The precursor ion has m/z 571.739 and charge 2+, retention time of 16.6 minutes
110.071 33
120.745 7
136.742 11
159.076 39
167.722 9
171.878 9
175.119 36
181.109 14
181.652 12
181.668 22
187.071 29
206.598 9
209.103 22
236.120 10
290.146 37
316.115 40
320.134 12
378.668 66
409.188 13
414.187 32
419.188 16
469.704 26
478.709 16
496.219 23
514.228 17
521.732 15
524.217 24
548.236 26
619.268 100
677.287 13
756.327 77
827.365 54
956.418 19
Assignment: DAEAHAEEDR
Estimated confidence: firm
Could also be: n/a
Modified residues: none | Theoretical neutral mass: 1141.4636 Da | Backbone bonds with an ion: 9 of 9 | Source protein: Chaperone protein DnaK (dnaK, P9WMJ9) | Location: 492-501 | Organism: Mycobacterium tuberculosis | Order not fixed by the main ion series: none
Fragment annotation: 619.268 y5; 756.327 y6; 378.668 y6(2+); 827.365 y7; 316.115 b3; 159.076 a2; 290.146 y2; 175.119 y1; 110.071 imm. H; 414.187 y7(2+); 187.071 b2; 548.236 y4; 469.704 y8-H2O(2+); 524.217 b5; 496.219 a5; 209.103 int AH; 956.418 y8; 514.228 y9(2+); 419.188 y3; 478.709 y8(2+); 181.109 int AH-CO

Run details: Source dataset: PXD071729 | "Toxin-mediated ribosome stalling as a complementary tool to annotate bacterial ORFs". Species of origin: Mycobacterium tuberculosis H37Rv. Proteolytic enzyme: trypsin. The measurements were made on Orbitrap Eclipse.